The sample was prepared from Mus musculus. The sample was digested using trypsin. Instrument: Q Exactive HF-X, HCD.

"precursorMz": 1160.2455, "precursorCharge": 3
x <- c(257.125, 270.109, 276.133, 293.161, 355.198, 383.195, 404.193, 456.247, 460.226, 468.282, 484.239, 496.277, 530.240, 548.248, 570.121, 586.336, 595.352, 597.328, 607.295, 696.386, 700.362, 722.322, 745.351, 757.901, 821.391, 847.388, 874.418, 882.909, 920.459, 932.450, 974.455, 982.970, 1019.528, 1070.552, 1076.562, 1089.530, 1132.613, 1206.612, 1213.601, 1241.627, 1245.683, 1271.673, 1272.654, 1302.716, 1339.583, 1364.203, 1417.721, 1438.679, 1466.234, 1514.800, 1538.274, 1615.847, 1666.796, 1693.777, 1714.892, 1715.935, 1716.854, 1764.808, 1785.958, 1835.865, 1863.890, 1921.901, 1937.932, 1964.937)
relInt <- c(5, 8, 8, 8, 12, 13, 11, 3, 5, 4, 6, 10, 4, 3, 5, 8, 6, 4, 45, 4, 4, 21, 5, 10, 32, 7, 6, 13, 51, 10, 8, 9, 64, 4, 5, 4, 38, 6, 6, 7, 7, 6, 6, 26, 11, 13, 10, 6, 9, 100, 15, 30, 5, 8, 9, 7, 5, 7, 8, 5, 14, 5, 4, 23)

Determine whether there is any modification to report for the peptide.
Negative.

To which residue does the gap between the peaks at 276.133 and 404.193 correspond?
For a gap of 128.060, the match is glutamine (Q), with residue mass 128.059.

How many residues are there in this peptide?
34 residues long.

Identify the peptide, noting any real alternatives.
FGAQGSGFGQMDRPSGIAVTPDGLIVVVDFGNNR
Conf.: 99%

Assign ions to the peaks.
460.226 [y4], 607.295 [y5 +F], 722.322 [y6 +D], 821.391 [y7 +V], 920.459 [y8 +V], 1019.528 [y9 +V], 1132.613 [y10 +I], 1245.683 [y11 +L], 1302.716 [y12 +G], 1514.800 [y14 +PD], 757.901 [y14(2+)], 1615.847 [y15 +T], 1785.958 [y17 +AV], 1271.673 [y24(2+)], 1364.203 [y26(2+) +GQ], 1466.234 [y28(2+) +GF], 1538.274 [y30(2+) +GS], 276.133 [b3 +FGA], 404.193 [b4 +Q], 548.248 [b6 +GS], 1339.583 [b13], 1693.777 [b17], 847.388 [b17(2+)], 1764.808 [b18 +A], 882.909 [b18(2+)], 1863.890 [b19 +V], 932.450 [b19(2+)], 1964.937 [b20 +T], 982.970 [b20(2+)], 700.362 [y13-H2O(2+)], 530.240 [b6-H2O], 974.455 [b20-NH3(2+)], 257.125 [int GAQ], 270.109 [int PDG], 355.198 [int PSGI], 383.195 [int PDGL], 496.277 [int PDGLI]